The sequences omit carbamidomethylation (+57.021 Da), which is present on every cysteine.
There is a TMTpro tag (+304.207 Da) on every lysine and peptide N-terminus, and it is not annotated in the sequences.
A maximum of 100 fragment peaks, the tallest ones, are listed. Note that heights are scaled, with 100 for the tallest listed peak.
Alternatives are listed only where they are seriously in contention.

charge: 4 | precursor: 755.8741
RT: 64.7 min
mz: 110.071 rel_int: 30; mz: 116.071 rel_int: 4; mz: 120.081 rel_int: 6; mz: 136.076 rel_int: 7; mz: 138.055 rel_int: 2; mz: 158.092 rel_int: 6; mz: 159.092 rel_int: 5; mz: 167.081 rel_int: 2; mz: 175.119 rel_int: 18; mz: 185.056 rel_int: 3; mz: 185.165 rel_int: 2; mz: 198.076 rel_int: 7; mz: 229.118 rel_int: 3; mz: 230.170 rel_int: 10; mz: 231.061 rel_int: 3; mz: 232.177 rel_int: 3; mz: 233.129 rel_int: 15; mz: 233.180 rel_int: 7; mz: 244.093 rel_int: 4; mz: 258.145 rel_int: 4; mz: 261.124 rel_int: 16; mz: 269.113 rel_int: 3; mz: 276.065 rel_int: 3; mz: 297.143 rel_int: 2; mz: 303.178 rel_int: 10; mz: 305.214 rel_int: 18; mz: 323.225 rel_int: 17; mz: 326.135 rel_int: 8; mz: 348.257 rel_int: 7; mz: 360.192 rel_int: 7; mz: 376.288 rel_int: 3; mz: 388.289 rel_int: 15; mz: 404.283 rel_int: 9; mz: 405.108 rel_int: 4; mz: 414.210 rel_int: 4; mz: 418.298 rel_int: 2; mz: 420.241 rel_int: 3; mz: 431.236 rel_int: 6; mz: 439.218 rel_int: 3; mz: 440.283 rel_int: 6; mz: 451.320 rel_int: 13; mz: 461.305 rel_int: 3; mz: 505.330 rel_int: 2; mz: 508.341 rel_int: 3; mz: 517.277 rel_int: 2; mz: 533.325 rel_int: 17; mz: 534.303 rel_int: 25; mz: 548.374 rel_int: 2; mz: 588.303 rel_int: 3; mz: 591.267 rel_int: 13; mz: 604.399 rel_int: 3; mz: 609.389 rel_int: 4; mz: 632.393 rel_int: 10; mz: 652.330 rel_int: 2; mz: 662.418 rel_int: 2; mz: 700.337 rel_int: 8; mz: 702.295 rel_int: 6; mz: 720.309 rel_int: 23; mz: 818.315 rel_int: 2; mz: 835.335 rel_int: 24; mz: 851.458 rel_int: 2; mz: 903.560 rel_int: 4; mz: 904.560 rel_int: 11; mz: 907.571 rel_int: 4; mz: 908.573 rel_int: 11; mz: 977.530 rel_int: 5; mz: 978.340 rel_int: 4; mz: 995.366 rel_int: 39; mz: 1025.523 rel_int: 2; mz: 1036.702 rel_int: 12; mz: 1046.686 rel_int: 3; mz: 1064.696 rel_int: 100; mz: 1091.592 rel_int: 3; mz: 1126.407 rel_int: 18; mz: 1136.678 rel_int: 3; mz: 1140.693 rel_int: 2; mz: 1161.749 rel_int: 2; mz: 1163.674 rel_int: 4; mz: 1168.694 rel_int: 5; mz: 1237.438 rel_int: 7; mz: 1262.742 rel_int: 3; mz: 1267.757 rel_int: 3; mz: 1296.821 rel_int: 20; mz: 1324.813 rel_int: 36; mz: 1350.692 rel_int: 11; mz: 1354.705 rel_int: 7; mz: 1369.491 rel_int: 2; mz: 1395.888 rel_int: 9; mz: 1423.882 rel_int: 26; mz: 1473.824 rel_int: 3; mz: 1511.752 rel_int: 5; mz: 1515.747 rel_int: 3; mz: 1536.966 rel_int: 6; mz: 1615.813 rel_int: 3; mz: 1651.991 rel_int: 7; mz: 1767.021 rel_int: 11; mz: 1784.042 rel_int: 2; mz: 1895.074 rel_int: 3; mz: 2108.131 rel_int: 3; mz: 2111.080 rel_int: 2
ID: VEVKPYVLDDQMCDECQGAR (secure, 99%)
Elemental formula: C115[13C]14H208N30[15N]4O42S3 | Monoisotopic mass: 3019.4699 Da | Bonds covered: 18 of 19 | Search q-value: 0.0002 | Observed mass: 3019.467 Da | Stretches of unproven order: G18-A19
Marked peaks: 136.076 (Imm-Y), 158.092 (y1-NH3), 175.119 (y1), 229.118 (internal EV), 231.061 (internal DD), 233.129 (internal PY-CO), 244.093 (internal DQ), 261.124 (internal PY), 276.065 (internal CD), 303.178 (y3), 305.214 (tag ion), 360.192 (internal PYV), 376.288 (a1), 404.283 (b1), 405.108 (internal CDE), 414.210 (y4-NH3), 431.236 (y4), 505.330 (a2), 533.325 (b2), 588.303 (internal PYVLD), 591.267 (y5), 604.399 (a3), 632.393 (b3), 702.295 (y6-H2O), 720.309 (y6), 818.315 (y7-NH3), 835.335 (y7), 978.340 (y8-NH3), 995.366 (y8), 1036.702 (a4), 1046.686 (b4-H2O), 1064.696 (b4), 1126.407 (y9), 1161.749 (b5), 1237.438 (y10-NH3), 1296.821 (a6), 1324.813 (b6), 1369.491 (y11), 1395.888 (a7), 1423.882 (b7), 1536.966 (b8), 1651.991 (b9), 1767.021 (b10), 1895.074 (b11)

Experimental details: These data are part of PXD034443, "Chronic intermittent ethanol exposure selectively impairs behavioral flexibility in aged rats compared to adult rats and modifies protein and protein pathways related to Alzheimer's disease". Biological source: Rattus norvegicus. Sample conditions: material: hippocampus; time: aged (70 weeks old at start); tmt mix: ethanol gavage and water gavage rats; fraction: 22. Digest: trypsin. Measured on Q Exactive HF.